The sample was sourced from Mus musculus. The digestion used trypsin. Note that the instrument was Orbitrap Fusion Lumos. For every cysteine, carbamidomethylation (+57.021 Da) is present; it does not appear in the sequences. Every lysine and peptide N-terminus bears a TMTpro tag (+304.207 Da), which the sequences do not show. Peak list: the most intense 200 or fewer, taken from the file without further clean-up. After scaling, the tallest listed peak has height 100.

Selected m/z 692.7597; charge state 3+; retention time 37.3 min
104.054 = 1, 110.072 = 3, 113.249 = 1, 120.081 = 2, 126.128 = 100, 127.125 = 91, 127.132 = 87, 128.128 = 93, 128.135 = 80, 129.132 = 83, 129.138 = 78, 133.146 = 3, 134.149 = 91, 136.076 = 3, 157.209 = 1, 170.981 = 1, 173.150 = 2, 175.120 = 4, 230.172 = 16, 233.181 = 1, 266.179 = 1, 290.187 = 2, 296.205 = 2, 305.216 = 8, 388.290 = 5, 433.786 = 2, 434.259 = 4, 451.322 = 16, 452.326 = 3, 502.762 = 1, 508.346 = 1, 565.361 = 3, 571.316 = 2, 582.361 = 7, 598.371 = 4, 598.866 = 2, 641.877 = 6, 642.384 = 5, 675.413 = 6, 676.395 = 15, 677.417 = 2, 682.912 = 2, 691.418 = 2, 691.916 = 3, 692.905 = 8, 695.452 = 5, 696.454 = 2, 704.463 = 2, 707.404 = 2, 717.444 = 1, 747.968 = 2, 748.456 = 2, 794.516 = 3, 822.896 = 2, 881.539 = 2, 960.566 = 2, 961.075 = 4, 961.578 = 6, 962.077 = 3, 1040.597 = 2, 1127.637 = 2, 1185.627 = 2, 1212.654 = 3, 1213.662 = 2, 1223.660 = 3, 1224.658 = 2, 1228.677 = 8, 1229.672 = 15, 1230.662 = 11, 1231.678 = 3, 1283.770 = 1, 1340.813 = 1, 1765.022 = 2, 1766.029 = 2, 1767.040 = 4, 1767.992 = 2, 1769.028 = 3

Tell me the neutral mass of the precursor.
Applying (m/z − 1.00728) × 3 yields 2075.257 Da.

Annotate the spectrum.
y1 +K = 451.322, y2 +M = 582.361, y3 +L = 695.452, y4 +V = 794.516, y5 +S = 881.539, b1 +E = 434.259, b2²⁺ +K = 433.786, b5²⁺ +LSE = 598.371, b6²⁺ +S = 641.877, b8²⁺ +VL = 747.968, b7-NH3²⁺ = 682.912, immonium M = 104.054, intact tag = 305.216, reporter = 126.128, reporter = 127.125, reporter = 127.132, reporter = 128.128, reporter = 128.135, reporter = 129.132, reporter = 129.138, reporter = 133.146, reporter = 134.149, y1 iso1 = 452.326, b6²⁺ iso1 = 642.384, y3 iso1 = 696.454

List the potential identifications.
- EKLSESVLMK - 99%

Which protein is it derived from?
Serine/threonine-protein kinase BRSK1 (Brsk1, Q5RJI5), residues 68 to 77; it is shared, with other genes numbering 1.

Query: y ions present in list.
y1, y2, y3, y4 and y5.

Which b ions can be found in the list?
b1, b2, b5, b6 and b8.

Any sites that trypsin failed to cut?
Missed sites: 1, after K2.